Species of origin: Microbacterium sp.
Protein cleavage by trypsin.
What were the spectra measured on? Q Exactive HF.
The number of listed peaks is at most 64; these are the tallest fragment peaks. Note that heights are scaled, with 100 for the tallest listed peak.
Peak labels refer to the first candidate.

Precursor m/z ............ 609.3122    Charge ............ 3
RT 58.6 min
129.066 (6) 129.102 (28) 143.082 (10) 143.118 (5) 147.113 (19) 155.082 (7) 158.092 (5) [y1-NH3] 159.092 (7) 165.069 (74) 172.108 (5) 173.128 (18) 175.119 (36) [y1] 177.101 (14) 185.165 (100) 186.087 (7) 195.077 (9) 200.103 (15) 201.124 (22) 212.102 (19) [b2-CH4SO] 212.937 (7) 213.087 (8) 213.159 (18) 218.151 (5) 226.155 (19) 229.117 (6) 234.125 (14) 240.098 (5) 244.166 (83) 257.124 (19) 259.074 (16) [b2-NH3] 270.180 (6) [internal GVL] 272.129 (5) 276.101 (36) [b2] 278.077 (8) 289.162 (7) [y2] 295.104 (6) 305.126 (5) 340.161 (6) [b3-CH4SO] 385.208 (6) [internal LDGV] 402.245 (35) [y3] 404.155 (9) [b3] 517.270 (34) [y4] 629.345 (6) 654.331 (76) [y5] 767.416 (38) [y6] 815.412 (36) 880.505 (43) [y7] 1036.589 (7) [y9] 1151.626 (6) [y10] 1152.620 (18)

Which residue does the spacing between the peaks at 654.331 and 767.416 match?
Gap of 113.085 observed, consistent with residue mass 113.084 for leucine or isoleucine (L/I).

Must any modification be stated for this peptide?
Yes. Reportable: oxidation on M1.

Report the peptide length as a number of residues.
It contains 16 residues.

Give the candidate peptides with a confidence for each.
1) M[Oxidation]QQASLDGVLIHDINR, 99%

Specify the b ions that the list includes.
b2 and b3.

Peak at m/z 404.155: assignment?
m/z 404.155 is due to b3, that is, the first 3 residues (MQQ), charge 1+.